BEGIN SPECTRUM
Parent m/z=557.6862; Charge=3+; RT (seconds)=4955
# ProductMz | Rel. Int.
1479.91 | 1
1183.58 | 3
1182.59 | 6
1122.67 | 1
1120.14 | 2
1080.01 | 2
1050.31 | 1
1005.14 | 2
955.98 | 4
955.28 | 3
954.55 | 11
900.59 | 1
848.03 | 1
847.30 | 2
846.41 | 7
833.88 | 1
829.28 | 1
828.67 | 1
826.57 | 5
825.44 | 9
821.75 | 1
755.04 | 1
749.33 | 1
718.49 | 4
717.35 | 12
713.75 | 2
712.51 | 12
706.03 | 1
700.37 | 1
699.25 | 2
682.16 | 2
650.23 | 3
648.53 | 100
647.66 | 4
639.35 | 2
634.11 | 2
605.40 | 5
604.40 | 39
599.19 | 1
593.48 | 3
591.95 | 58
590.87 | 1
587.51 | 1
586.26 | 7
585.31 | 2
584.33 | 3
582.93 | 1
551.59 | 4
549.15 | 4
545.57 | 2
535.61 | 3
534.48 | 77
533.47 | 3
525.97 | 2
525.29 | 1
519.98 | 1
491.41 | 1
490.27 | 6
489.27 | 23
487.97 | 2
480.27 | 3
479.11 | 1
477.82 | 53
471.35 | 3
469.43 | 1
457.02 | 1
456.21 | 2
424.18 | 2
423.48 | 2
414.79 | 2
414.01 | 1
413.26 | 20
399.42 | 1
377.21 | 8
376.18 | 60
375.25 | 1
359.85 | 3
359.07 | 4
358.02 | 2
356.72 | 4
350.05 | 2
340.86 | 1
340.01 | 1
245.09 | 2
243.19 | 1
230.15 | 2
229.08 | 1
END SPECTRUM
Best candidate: [+229.1629]-ILQQIELDLK[+229.1629] - almost certain, 99%
PTMs: a TMT 6/10/11-plex tag on the N-terminus and a TMT 6/10/11-plex tag on K10; Bond coverage: 8 of 9; Protein: Eukaryotic initiation factor 4A-I (EIF4A1, P60842); Location: 90-99; Termini: one end was not made by the enzyme; Order not shown by the fragments: I1-L2
Ion assignments: 648.53 b9++ | 534.48 b7++ | 376.18 y1 | 591.95 b8++ | 477.82 b6++ | 604.40 y3 | 489.27 y2 | 413.26 b5++ | 712.51 b4 | 717.35 y4 | 954.55 b6 | 825.44 b5 | 377.21 y1 M+1 | 586.26 y3-H2O | 846.41 y5 | 490.27 y2 M+1 | 1182.59 b8 | 826.57 b5 M+1 | 605.40 y3 M+1 | 551.59 parent-H2O+++ | 718.49 y4 M+1 | 1183.58 b8 M+1 | 480.27 y6++ | 584.33 b3 | 456.21 b2 | 424.18 y5++ | 414.79 y5-H2O++ | 847.30 y5 M+1

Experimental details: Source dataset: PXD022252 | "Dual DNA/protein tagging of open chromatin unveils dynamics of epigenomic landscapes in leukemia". The specimen is from Homo sapiens. Sample conditions: material: nuclear lysate; extract: streptavidin enrichment of biotin-tagged chromatin proteins. Digestion enzyme: trypsin. Spectra were acquired by CID fragmentation; the instrument was LTQ Orbitrap. Fragment tolerance: 0.5 m/z.